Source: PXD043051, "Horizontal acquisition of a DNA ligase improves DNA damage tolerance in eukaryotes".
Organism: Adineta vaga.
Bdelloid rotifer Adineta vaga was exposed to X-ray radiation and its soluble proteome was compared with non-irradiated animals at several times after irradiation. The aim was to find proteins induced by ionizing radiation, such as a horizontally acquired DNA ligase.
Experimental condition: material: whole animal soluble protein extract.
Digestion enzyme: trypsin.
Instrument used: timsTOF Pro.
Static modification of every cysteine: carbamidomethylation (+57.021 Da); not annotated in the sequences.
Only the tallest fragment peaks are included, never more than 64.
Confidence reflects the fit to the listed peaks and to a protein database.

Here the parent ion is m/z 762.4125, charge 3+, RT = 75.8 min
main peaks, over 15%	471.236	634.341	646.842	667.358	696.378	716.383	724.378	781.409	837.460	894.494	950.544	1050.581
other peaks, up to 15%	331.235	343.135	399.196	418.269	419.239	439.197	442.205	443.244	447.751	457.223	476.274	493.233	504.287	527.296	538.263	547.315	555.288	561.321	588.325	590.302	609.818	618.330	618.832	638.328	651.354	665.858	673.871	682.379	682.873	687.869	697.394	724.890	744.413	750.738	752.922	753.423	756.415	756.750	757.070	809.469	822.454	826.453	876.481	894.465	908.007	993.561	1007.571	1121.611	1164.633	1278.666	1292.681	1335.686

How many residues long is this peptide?
Residues: 22.

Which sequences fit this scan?
IHGYPVGILGNNGVLFSESALK (99%)

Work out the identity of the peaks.
y3 +ALK = 331.235; y4 +S = 418.269; y5 +E = 547.315; y6 +S = 634.341; y7 +F = 781.409; y8 +L = 894.494; y8(2+) = 447.751; y9 +V = 993.561; y10 +G = 1050.581; y11 +N = 1164.633; y12 +N = 1278.666; y13 +G = 1335.686; y14(2+) +L = 724.890; y18(2+) = 908.007; b4 = 471.236; b6 +PV = 667.358; b7 +G = 724.378; b8 +I = 837.460; b8(2+) = 419.239; b9 +L = 950.544; b10 +G = 1007.571; b10(2+) = 504.287; b11 +N = 1121.611; b12(2+) +N = 618.330; b13 +G = 1292.681; b13(2+) = 646.842; b14(2+) +V = 696.378; b15(2+) +L = 752.922; b16(2+) +F = 826.453; y8-H2O = 876.481; y14-NH3(2+) = 716.383; b12-NH3(2+) = 609.818; b13-NH3(2+) = 638.328; b14-NH3(2+) = 687.869; b15-NH3(2+) = 744.413; a4 = 443.244; a8 = 809.469; precursor-H2O(3+) = 756.415; precursor-NH3(3+) = 756.750; internal GNNG = 343.135; internal LGNN = 399.196; b12(2+) isotope = 618.832; b15(2+) isotope = 753.423